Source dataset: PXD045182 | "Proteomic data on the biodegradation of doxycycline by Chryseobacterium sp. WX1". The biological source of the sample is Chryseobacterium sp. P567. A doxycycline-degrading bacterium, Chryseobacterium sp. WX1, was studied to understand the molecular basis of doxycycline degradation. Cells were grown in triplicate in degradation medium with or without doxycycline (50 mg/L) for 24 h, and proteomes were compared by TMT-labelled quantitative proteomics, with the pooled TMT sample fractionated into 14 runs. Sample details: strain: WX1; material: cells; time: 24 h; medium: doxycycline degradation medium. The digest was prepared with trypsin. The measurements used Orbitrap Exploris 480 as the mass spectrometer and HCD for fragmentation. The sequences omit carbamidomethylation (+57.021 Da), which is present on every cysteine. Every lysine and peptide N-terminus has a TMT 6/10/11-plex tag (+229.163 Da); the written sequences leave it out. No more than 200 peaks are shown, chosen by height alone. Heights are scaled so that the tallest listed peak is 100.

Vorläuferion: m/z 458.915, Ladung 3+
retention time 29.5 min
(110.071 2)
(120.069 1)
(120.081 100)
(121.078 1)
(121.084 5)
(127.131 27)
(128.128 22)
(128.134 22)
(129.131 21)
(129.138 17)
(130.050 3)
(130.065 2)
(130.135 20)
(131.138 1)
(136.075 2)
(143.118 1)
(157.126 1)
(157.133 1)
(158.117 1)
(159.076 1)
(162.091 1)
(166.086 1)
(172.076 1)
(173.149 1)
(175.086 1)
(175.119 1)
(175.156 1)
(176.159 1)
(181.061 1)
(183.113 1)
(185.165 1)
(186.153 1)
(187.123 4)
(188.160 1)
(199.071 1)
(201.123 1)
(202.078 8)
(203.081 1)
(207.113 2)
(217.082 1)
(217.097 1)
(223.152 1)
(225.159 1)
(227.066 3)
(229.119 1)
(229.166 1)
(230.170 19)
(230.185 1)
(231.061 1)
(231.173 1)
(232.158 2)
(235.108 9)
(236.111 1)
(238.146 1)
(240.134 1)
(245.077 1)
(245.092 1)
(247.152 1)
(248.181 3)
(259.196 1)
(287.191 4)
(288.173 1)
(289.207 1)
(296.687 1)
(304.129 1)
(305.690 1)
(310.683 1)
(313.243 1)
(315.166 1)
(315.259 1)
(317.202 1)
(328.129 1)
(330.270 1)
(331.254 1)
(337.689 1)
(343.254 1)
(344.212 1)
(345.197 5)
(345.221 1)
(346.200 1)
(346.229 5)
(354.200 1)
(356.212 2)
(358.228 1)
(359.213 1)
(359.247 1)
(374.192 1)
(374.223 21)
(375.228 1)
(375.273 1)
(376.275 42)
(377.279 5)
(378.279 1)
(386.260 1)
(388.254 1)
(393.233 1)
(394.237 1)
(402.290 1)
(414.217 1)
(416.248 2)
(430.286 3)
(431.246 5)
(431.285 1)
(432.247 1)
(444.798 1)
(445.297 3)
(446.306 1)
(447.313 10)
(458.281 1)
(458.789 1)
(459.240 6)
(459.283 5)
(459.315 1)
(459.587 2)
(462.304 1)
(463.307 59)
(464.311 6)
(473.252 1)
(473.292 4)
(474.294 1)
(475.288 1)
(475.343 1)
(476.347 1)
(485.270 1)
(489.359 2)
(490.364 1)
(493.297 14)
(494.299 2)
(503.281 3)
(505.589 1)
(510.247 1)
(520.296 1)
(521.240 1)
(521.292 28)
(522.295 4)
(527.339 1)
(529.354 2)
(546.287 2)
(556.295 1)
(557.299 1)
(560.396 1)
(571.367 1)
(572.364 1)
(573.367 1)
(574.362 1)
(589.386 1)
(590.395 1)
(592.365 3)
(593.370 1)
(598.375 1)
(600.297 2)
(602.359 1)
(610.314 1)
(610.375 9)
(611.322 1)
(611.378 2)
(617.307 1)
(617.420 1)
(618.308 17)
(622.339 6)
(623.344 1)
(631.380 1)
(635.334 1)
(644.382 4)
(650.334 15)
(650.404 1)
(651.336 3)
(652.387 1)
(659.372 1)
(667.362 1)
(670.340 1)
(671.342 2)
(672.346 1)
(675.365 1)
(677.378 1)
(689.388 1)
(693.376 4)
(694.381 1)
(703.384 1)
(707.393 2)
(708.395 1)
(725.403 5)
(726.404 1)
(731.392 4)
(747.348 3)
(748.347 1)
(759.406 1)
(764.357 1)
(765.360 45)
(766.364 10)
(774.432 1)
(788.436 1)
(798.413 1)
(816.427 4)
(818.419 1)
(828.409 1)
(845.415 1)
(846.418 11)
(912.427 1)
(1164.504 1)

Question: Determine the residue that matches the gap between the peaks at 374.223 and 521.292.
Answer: The two peaks differ by 147.069; this matches phenylalanine (F), residue mass 147.068.

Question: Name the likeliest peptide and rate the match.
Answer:
  GSFEDFSK, probability 0.99

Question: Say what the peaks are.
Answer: imm F at 120.081 | y2 at 463.307 | b5 at 765.360 | y1 at 376.275 | b3 at 521.292 | tag reporter at 127.131 | tag reporter at 128.128 | tag reporter at 128.134 | b2 at 374.223 | tag reporter at 129.131 | tag reporter at 130.135 | intact tag at 230.170 | tag reporter at 129.138 | b4 at 650.334 | a3 at 493.297 | b5 iso1 at 766.364 | y3 at 610.375 | internal SF at 235.108 | y2 iso1 at 464.311 | a4 at 622.339 | y4 at 725.403 | imm F iso1 at 121.084 | a2 at 346.229 | y1 iso1 at 377.279 | b1 at 287.191 | b3 iso1 at 522.295 | internal ED-H2O at 227.066 | y2-H2O at 445.297 | b5-H2O at 747.348 | b3-H2O at 503.281 | y3-H2O at 592.365 | b4 iso1 at 651.336 | y4-H2O at 707.393 | y3 iso1 at 611.378 | b2-H2O at 356.212 | a3 iso1 at 494.299 | y2++ at 232.158 | internal SF-CO at 207.113 | b2 iso1 at 375.228 | a4 iso1 at 623.344 | internal ED at 245.077 | y4 iso1 at 726.404 | intact tag iso1 at 231.173 | internal SF-H2O at 217.097 | y3-H2O++ at 296.687 | internal SF iso1 at 236.111 | a1 at 259.196 | y2-H2O++ at 223.152 | b5-H2O iso1 at 748.347 | y1-NH3 at 359.247 | internal ED-CO at 217.082 | b6 at 912.427 | y3-H2O iso1 at 593.370 | y4-H2O iso1 at 708.395 | tag reporter at 131.138 | y1 iso2 at 378.279 | y4-H2O++ at 354.200 | y3++ at 305.690

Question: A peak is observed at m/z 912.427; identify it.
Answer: The ion b6 accounts for m/z 912.427: the first 6 residues (GSFEDF), charge 1+.

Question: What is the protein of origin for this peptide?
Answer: Lipocalin-like domain-containing protein (EG352_08700, A0AAD1DUY1, Chryseobacterium indologenes), residues 72 to 79; number of other genes with the same peptide: 2.

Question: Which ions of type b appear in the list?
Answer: b1, b2, b3, b4, b5 and b6.

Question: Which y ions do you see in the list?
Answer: y1, y2, y3 and y4.